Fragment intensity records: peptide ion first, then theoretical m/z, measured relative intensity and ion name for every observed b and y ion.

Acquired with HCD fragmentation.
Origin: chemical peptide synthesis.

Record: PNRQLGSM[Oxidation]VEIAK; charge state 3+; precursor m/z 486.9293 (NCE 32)
147.113 100 y1
184.606 5 b3^2
212.103 10 b2
218.150 61 y2
248.635 29 b4^2
305.177 9 b5^2
331.234 31 y3
333.688 11 b6^2
368.204 33 b3
377.204 17 b7^2
397.210 9 y7^2
450.721 57 b8^2
460.277 41 y4
496.263 42 b4
500.256 34 b9^2
559.345 47 y5
564.777 52 b10^2
609.347 19 b5
621.319 12 b11^2
624.342 17 y11^2
666.368 28 b6
681.364 55 y12^2
706.380 11 y6
753.400 14 b7
793.412 14 y7
850.434 29 y8
900.436 11 b8
999.504 4 b9
1128.547 9 b10

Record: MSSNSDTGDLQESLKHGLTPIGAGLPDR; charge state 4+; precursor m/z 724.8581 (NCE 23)
175.119 10 y1
194.103 2 y3^2
219.080 42 b2
250.645 1 y4^2
279.156 1 y5^2
306.112 3 b3
314.674 3 y6^2
343.185 2 y7^2
387.199 36 y3
420.155 4 b4
448.253 83 y9^2
498.777 12 y10^2
500.283 6 y4
507.187 5 b5
557.304 41 y5
587.660 1 y17^3
622.214 5 b6
628.341 17 y6
630.346 3 y18^3
652.359 2 y13^2
667.978 4 b19^3
668.041 4 y19^3
685.363 100 y7
700.328 5 b20^3
706.383 1 y20^3
716.407 1 y14^2
723.261 2 b7
738.023 10 b21^3
757.030 3 b22^3
759.073 7 y22^3
780.283 1 b8
780.709 5 b23^3
797.415 17 y23^3
798.447 13 y8
799.717 3 b24^3
816.465 6 y16^2
826.426 28 y24^3
837.411 3 b25^3
864.440 24 y25^3
880.986 11 y17^2
893.451 69 y26^3
895.310 10 b9
895.500 46 y9
908.104 1 b27^3
922.462 57 y27^3
945.016 7 y18^2
950.939 7 b18^2
996.547 8 y10
1001.463 24 b19^2
1001.558 2 y19^2
1008.394 1 b10
1059.071 2 y20^2
1087.582 5 y21^2
1106.531 3 b21^2
1135.042 1 b22^2
1138.106 3 y22^2
1166.653 2 y12
1195.619 3 y23^2
1199.071 3 b24^2
1239.135 3 y24^2
1265.495 1 b12

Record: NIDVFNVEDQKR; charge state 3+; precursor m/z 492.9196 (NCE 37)
175.119 46 y1
216.140 2 y3^2
228.134 19 b2
273.653 3 y4^2
303.214 10 y2
338.175 14 y5^2
343.161 10 b3
387.709 9 y6^2
431.272 50 y3
442.230 4 b4
444.730 18 y7^2
518.265 25 y8^2
546.299 53 y4
567.799 4 y9^2
625.312 5 y10^2
675.342 100 y5
774.410 65 y6
888.453 71 y7
1035.522 36 y8
1046.479 8 b9

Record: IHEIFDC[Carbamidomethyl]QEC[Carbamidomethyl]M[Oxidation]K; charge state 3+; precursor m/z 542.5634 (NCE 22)
147.113 14 y1
251.150 18 b2
292.114 5 y4^2
294.148 11 y2
320.676 4 b5^2
356.144 11 y5^2
378.190 48 b6^2
380.193 23 b3
436.159 49 y6^2
454.179 58 y3
458.205 31 b7^2
493.277 61 b4
493.672 17 y7^2
522.234 13 b8^2
567.207 7 y8^2
583.221 100 y4
586.756 13 b9^2
640.345 50 b5
666.771 2 b10^2
688.270 2 y10^2
711.280 56 y5
740.289 3 b11^2
755.372 95 b6
871.311 17 y6
915.403 22 b7
986.338 8 y7
1043.462 10 b8